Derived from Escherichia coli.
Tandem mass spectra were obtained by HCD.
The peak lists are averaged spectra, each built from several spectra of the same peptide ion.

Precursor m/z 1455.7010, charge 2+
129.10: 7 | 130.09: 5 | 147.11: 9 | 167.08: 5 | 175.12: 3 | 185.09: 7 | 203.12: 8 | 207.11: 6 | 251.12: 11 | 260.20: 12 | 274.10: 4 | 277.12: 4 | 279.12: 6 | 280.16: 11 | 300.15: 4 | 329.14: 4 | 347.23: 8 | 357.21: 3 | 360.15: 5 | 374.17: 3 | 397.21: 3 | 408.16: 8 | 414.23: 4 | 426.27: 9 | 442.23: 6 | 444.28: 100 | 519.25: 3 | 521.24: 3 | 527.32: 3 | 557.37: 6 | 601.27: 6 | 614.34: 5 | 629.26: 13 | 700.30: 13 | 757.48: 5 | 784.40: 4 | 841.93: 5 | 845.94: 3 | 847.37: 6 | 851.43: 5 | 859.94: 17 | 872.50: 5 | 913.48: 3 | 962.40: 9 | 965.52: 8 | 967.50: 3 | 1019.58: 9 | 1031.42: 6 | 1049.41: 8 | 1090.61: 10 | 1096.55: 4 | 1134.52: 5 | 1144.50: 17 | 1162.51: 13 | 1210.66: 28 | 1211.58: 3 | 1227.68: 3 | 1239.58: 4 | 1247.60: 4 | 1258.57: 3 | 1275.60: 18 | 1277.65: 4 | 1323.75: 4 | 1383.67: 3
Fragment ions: 129.10 y1-H2O; 130.09 y1-NH3; 147.11 y1; 167.08 int(PS-H2O); 185.09 int(PS); 260.20 y2; 329.14 int(QAE); 347.23 y3; 426.27 y4-H2O; 444.28 y4; 557.37 y5; 757.48 y7; 845.94 y15(2+); 1019.58 y9; 1090.61 y10; 1227.68 y11
Suggested sequence: ALC[Carbamidomethyl]KQMQAEC[Carbamidomethyl]TFTNHAFDSLIPSLK (90%)
PTMs: carbamidomethylation on C3 and carbamidomethylation on C10 | Share of listed intensity explained: 38% | From protein: ABC transporter arginine-binding protein 1 (artJ, P30860) | Protein positions: 53-77